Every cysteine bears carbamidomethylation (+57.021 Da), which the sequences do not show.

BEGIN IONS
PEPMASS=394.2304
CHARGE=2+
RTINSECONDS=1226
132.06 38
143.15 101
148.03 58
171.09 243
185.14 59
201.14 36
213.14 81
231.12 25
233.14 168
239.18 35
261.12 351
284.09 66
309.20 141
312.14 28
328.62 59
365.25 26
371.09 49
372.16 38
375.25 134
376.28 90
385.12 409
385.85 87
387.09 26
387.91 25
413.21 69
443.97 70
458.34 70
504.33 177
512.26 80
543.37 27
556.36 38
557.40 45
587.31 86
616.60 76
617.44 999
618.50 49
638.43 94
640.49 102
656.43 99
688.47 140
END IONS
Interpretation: VALEVKE
Reliability: 99%
PTMs: none; Chemical formula: C35H62N8O12; Monoisotopic mass: 786.4487 Da; Precursor error: -3.1 ppm; Matched intensity: 60%; Backbone bonds with an ion: 6 of 6; Source protein: Co-chaperonin GroES (groES, P28599); Precursor neutral mass: 786.446 Da
Peaks accounted for: 143.15 -> a(2) | 148.03 -> y(1) | 171.09 -> b(2) | 284.09 -> b(3) | 309.20 -> y(5)(2+) | 375.25 -> y(3) | 385.12 -> precursor-H2O(2+) | 413.21 -> b(4) | 504.33 -> y(4) | 512.26 -> b(5) | 617.44 -> y(5) | 618.50 -> y(5) isotope | 640.49 -> b(6) | 688.47 -> y(6)

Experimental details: The material is from Bacillus subtilis subsp. subtilis str. 168. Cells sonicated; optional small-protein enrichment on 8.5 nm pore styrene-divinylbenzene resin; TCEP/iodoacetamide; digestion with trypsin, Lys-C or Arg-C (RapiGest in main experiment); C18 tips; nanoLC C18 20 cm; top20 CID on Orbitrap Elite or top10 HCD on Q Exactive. Sample conditions: strain: 168 trp+; material: cells (intracellular proteins); extract: Arg-C digest; method: LTQ Orbitrap Elite, CID. Proteolysis: trypsin. Note that fragmentation was by CID. Low-resolution MS/MS; allow 0.5 m/z on fragment masses.